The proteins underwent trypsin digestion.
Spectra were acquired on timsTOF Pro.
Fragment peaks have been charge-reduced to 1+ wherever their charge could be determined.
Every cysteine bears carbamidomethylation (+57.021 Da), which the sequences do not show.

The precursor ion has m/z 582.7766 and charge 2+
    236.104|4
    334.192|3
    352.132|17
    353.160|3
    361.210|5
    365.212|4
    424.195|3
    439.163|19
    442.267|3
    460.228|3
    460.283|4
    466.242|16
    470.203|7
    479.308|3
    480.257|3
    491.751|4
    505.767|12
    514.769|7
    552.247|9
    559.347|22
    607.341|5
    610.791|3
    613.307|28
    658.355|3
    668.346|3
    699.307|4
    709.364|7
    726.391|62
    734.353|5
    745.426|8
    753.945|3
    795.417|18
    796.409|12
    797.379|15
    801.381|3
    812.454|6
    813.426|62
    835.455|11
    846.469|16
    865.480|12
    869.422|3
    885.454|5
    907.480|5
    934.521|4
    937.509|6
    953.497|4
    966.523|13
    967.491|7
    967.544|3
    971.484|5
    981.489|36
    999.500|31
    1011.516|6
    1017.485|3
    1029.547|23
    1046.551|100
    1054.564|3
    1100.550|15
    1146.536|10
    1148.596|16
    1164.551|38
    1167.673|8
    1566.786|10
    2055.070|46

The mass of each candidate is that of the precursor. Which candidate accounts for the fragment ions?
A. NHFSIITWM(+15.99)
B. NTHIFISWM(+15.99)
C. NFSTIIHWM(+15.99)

B, sequence NTHIFISWM(+15.99). Matched b and y ions per candidate: 3 for A, 8 for B and 3 for C.

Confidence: 99%
What each peak is: 352.132 (y2) | 439.163 (y3) | 466.242 (b4) | 552.247 (y4) | 613.307 (b5) | 709.364 (b6-NH3) | 726.391 (b6) | 795.417 (b7-H2O) | 813.426 (b7) | 885.454 (y7-CH4SO) | 981.489 (b8-H2O) | 999.500 (b8) | 1164.551 (prec)